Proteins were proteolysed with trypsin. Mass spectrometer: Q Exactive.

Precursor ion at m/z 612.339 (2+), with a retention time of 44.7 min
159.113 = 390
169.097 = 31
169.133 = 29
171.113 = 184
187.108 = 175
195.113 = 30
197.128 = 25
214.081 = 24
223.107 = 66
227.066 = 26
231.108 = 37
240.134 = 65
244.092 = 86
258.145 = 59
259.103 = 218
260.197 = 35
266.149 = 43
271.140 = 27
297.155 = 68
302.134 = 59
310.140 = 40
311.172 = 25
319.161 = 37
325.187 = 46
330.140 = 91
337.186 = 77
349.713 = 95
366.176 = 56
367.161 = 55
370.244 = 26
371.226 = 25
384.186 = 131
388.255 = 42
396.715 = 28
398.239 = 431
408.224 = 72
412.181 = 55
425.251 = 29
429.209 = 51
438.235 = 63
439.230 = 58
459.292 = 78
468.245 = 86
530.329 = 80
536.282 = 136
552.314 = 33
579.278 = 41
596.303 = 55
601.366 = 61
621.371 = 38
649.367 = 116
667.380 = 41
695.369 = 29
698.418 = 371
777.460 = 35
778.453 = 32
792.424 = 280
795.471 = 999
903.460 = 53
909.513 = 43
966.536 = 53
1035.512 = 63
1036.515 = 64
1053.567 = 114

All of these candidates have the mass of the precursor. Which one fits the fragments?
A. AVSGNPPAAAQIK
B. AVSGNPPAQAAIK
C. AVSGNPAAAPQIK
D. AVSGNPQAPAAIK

AVSGNPPAAAQIK, option A.

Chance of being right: 99%
Ion assignments:
* 169.10 = internal PA
* 171.11 = b2
* 195.11 = internal PP
* 240.13 = b3-H2O
* 258.15 = b3
* 259.10 = internal SGN
* 260.20 = y2
* 266.15 = internal PPA
* 271.14 = internal AAQ
* 297.16 = b4-H2O
* 311.17 = internal PAAA
* 337.19 = internal PPAA
* 349.71 = y7²⁺
* 366.18 = internal GNPP
* 370.24 = y3-H2O
* 371.23 = y3-NH3
* 388.26 = y3
* 398.24 = y8²⁺
* 408.22 = internal PPAAA
* 412.18 = b5-NH3
* 429.21 = b5
* 439.23 = internal PAAAQ
* 459.29 = y4
* 530.33 = y5
* 536.28 = internal PPAAAQ
* 552.31 = internal PAAAQI
* 601.37 = y6
* 698.42 = y7
* 795.47 = y8
* 909.51 = y9
* 966.54 = y10
* 1053.57 = y11
Likely also present: SVDQPVQTGYK, charge 2, m/z 611.31; its peaks: b2 187.11, b3 302.13, y4 468.25, y5 596.30, y6 695.37, y7 792.42, y9 1035.51